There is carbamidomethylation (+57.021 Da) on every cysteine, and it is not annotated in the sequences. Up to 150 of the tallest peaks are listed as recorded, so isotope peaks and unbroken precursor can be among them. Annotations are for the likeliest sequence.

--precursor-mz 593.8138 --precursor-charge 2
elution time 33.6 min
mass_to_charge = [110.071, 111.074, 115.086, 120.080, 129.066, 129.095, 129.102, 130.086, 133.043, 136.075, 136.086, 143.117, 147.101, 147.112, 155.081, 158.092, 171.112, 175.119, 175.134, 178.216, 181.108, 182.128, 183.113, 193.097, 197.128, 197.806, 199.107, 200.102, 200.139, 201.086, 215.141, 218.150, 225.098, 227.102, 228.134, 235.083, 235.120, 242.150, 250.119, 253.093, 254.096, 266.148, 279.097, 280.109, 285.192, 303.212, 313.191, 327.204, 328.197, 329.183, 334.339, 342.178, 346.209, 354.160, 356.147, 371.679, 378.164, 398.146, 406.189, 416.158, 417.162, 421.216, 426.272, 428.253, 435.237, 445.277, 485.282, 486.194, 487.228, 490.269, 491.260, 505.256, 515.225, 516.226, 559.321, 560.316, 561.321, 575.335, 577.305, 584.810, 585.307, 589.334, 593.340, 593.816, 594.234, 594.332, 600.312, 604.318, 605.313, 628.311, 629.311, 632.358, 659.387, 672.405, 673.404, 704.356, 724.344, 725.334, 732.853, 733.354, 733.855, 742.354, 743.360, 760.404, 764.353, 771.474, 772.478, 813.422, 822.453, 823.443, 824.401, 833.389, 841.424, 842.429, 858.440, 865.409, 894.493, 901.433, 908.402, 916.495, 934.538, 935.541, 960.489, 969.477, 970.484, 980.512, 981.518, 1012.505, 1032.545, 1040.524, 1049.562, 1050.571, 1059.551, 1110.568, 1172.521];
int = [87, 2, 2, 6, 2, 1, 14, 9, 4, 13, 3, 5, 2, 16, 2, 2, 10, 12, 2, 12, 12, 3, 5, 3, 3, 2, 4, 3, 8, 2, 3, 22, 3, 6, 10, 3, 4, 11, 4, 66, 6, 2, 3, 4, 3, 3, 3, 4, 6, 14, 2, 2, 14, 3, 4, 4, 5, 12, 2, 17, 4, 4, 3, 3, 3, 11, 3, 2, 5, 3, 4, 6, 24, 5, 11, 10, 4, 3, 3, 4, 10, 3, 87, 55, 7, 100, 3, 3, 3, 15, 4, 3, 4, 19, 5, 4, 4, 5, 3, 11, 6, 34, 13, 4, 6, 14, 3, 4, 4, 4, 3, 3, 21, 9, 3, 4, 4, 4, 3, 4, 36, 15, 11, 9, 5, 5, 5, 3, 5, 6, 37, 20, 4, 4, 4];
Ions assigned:
* 147.11 = y1 +K
* 218.15 = y2 +A
* 346.21 = y3 +Q
* 445.28 = y4 +V
* 559.32 = y5 +N
* 672.41 = y6 +L
* 771.47 = y7 +V
* 934.54 = y8 +Y
* 1049.56 = y9 +D
* 253.09 = b2 +HD
* 416.16 = b3 +Y
* 515.23 = b4 +V
* 628.31 = b5 +L
* 742.35 = b6 +N
* 371.68 = b6++
* 841.42 = b7 +V
* 421.22 = b7++
* 969.48 = b8 +Q
* 1040.52 = b9 +A
* 129.10 = y1-H2O
* 130.09 = y1-NH3
* 200.14 = y2-H2O
* 329.18 = y3-NH3
* 428.25 = y4-NH3
* 328.20 = y6-NH3++
* 1032.55 = y9-NH3
* 235.08 = b2-H2O
* 398.15 = b3-H2O
* 724.34 = b6-H2O
* 725.33 = b6-NH3
* 824.40 = b7-NH3
* 225.10 = a2
* 487.23 = a4
* 600.31 = a5
* 813.42 = a7
* 584.81 = prec-H2O++
* 585.31 = prec-NH3++
* 593.82 = prec++
* 200.10 = internal QA
* 228.13 = internal LN
* 279.10 = internal DY
* 327.20 = internal VLN
* 342.18 = internal NVQ
* 378.16 = internal DYV
* 426.27 = internal VLNV
* 490.27 = internal YVLN
* 110.07 = H immonium
* 136.08 = Y immonium
* 111.07 = H immonium 13C
* 254.10 = b2 13C
* 417.16 = b3 13C
* 516.23 = b4 13C
* 629.31 = b5 13C
* 673.40 = y6 13C
* 743.36 = b6 13C
* 772.48 = y7 13C
* 842.43 = b7 13C
* 935.54 = y8 13C
* 970.48 = b8 13C
* 1050.57 = y9 13C
Ranked matches:
- HDYVLNVQAK	99%
Modified residues: none; Formula: C53H83N15O16; Theoretical neutral mass: 1185.6142 Da; Error: -1.0 ppm; Explained intensity: 60%; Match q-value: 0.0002; From protein: Carbonic anhydrase 5B, mitochondrial (CA5B, Q9Y2D0); Protein positions: 298-307; Organism: Homo sapiens; Order taken from the database: none

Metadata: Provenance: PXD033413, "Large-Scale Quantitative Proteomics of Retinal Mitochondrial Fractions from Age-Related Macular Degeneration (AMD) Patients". This sample is of Homo sapiens origin. Sample details: material: retinal pigment epithelium, organelle-enriched fraction; clinical group: early AMD (Minnesota Grading System stage 2). The peptides result from digestion with trypsin. The spectra were recorded on Orbitrap Fusion Lumos.